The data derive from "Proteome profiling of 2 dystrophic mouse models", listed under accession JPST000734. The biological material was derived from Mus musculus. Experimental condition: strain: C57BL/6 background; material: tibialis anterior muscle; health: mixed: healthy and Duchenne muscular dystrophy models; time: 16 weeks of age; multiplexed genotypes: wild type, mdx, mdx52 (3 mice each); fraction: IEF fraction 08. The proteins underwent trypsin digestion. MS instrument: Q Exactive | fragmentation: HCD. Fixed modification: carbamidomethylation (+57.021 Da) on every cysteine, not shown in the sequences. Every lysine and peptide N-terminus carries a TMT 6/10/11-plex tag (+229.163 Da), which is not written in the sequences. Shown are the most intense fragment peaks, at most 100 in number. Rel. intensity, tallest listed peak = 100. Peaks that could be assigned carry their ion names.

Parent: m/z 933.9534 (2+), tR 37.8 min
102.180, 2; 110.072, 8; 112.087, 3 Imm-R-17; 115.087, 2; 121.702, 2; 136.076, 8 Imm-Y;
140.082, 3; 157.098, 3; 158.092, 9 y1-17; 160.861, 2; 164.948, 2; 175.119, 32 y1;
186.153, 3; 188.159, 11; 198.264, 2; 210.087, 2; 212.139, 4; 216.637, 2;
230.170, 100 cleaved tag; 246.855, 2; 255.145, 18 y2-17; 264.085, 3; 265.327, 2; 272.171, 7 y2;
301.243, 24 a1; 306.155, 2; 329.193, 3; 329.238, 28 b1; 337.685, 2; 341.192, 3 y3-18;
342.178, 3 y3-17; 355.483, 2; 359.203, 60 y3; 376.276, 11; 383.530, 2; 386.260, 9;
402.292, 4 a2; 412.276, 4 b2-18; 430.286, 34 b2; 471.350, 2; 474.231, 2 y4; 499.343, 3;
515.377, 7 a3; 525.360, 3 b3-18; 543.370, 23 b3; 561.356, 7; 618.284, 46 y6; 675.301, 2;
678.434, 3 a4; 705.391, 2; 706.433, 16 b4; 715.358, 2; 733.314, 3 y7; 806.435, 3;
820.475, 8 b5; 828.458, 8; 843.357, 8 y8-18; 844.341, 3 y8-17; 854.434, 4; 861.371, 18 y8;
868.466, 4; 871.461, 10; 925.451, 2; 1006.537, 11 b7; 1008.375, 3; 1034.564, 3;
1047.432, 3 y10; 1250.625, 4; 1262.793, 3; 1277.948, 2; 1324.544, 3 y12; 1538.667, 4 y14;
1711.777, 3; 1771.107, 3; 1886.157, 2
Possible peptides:
  VTLYNADQDGSDSPR - 99%
Mods: only the fixed ones; Precursor mass error: -1.9 ppm; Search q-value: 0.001; Species: Mus musculus; Neutral mass: 1865.892 Da; Stretches of unproven order: A6-D7, G10-S11